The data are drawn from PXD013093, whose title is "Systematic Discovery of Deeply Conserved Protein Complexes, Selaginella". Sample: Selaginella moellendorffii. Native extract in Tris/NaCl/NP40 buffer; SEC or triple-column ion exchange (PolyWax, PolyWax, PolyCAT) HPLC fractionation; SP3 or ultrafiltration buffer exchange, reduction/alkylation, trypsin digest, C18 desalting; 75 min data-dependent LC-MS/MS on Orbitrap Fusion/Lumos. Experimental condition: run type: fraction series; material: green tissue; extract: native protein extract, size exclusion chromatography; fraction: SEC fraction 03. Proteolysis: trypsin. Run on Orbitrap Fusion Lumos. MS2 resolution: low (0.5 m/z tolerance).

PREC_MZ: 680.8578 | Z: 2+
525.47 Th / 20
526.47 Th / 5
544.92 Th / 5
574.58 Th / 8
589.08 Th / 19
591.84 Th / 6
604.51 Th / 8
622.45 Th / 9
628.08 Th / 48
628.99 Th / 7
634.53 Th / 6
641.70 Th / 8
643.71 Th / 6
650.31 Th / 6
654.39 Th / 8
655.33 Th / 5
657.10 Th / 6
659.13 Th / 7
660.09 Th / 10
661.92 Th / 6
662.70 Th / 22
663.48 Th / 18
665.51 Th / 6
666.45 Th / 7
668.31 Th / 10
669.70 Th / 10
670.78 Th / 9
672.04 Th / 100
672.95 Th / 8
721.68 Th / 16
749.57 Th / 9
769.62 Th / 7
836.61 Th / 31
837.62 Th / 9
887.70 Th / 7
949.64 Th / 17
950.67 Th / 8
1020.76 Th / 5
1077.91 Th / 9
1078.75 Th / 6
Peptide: ALVGALSDSSDAVR, probability 99%
Mods: none | Elemental formula: C56H97N17O22 | Protein: Uncharacterized protein (SELMODRAFT_412624, D8RM36) | Location: 17-30 | Taxon: Selaginella moellendorffii | Order not fixed by the main ion series: A1-L2, V3-G4, S9-R14
Ion assignments: 672.04 (precursor-H2O++); 836.61 (y8); 525.47 (b6); 589.08 (y12++); 949.64 (y9); 749.57 (y7); 837.62 (y8 iso1); 950.67 (y9 iso1); 634.53 (y6); 1020.76 (y10); 526.47 (b6 iso1)